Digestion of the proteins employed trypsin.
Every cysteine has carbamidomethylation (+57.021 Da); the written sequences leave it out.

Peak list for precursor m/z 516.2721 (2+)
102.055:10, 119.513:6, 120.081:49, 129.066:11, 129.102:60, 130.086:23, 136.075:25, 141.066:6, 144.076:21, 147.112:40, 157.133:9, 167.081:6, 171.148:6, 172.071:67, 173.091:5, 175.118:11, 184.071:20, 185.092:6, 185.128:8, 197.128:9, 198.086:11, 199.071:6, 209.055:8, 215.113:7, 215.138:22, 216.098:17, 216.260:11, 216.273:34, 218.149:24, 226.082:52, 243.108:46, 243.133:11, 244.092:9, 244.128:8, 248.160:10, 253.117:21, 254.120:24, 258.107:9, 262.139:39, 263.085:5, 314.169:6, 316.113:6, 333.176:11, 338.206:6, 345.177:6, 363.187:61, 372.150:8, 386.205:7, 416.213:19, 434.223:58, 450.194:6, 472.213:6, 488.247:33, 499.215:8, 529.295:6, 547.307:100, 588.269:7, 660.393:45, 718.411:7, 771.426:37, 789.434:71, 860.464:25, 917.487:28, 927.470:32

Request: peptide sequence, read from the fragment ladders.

Precursor (2+) at m/z 516.2721: neutral mass 1030.530 Da.

y ladder, starting at 19.018 for water plus a proton, read from the C-terminus:
y1 147.112: +128.094 = K
y2 262.139: +115.027 = D
y3 363.187: +101.048 = T
y4 434.223: +71.036 = A
y5 547.307: +113.084 = L/I
y6 660.393: +113.086 = L/I
y7 789.434: +129.041 = E
y8 860.464: +71.030 = A
y9 917.487: +57.023 = G
Gap from the last y ion to MH+: 114.05 = N

b-ion series, N-terminus onward, starting at 1.007 (a proton):
b2 172.071: +171.064 = a mass that would fit G + N
b3 243.108: +71.037 = A
b4 372.150: +129.042 = E

NGAEILATDK is the matched peptide, and its calculated mass is 1030.529 Da. The steps do not tell L from I, so the letters chosen there are not shown by the ladders.

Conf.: high, 99%
Annotated peaks: {"y_1": 147.11, "y_2": 262.14, "y_3": 363.19, "y_4": 434.22, "y_5": 547.31, "y_6": 660.39, "y_7": 789.43, "y_8": 860.46, "y_9": 917.49, "b_2": 172.07, "b_3": 243.11, "b_4": 372.15, "y_1-H2O": 129.10, "y_1-NH3": 130.09, "y_2-H2O": 244.13, "y_3-H2O": 345.18, "y_4-H2O": 416.21, "y_5-H2O": 529.30, "y_7-H2O": 771.43, "b_3-NH3": 226.08, "a_2": 144.08, "a_3": 215.11, "internal-GA": 129.07, "internal-LA-CO": 157.13, "internal-AT": 173.09, "internal-LA": 185.13, "internal-EI-CO": 215.14, "internal-EI": 243.13, "internal-GAE": 258.11, "internal-AEI": 314.17, "imm. E": 102.06}